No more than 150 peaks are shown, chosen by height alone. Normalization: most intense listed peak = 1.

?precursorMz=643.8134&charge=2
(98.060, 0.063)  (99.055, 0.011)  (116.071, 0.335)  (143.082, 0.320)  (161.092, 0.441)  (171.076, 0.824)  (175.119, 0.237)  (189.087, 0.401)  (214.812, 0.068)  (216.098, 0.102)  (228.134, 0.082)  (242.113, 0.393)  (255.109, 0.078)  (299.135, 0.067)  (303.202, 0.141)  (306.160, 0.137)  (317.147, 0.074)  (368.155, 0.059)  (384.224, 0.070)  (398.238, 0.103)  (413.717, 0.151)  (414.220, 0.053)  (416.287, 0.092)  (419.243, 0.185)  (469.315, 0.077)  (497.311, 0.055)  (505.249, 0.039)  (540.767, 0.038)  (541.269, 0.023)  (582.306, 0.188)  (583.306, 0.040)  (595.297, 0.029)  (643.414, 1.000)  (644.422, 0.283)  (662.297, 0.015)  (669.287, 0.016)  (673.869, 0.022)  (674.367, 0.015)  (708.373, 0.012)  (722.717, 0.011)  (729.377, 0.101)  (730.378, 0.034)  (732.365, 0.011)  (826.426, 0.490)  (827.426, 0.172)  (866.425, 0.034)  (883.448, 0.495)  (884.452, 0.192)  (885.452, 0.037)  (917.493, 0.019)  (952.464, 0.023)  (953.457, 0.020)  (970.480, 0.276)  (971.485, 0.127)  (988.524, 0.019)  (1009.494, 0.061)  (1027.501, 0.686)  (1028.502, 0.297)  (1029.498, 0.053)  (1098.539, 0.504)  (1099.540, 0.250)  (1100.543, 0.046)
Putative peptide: STAGSGPFYLMR
Probability correct: 0.99
Next best: none close
PTMs: none
Elemental formula: C57H87N15O17S
Intensity explained: 71%
Bond coverage: 10 of 11
From protein: Mediator of RNA polymerase II transcription subunit 19 (Med19, Q8C1S0)
Organism: Mus musculus
Stretches of unproven order: S1-T2
Assignments: a2 at 161.09; b2-H2O at 171.08; y1 at 175.12; b2 at 189.09; internal AGS at 216.10; b3-H2O at 242.11; b4-H2O at 299.14; y2 at 306.16; b4 at 317.15; y6^2 at 413.72; y6^2+i at 414.22; y3 at 419.24; y9-H2O^2 at 505.25; y10-H2O^2 at 540.77; y10-H2O^2+i at 541.27; y4 at 582.31; y4+i at 583.31; y5 at 729.38; y5+i at 730.38; y6 at 826.43; y6+i at 827.43; y7-NH3 at 866.43; y7 at 883.45; y7+i at 884.45; y7+2i at 885.45; y8-H2O at 952.46; y8 at 970.48; y8+i at 971.49; y9-H2O at 1009.49; y9 at 1027.50; y9+i at 1028.50; y9+2i at 1029.50; y10 at 1098.54; y10+i at 1099.54; y10+2i at 1100.54

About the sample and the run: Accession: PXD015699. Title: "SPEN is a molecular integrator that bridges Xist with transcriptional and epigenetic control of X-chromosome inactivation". Source species: Mus musculus. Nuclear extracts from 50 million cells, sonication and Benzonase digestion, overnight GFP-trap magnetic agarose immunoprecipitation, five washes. Proteolysis was carried out with trypsin. Acquisition: HCD on Q Exactive HF-X.